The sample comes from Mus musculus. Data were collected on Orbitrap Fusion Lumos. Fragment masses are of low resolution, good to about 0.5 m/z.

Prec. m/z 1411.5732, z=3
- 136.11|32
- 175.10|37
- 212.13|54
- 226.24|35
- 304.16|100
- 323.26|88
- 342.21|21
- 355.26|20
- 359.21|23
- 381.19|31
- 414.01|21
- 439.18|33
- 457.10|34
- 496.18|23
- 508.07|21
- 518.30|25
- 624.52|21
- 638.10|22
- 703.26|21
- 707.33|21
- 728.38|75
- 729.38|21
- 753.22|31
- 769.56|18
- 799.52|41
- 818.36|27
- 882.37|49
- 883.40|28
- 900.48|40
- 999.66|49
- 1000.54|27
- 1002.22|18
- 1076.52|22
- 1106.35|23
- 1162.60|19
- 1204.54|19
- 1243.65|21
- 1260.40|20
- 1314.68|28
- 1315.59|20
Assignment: no confident match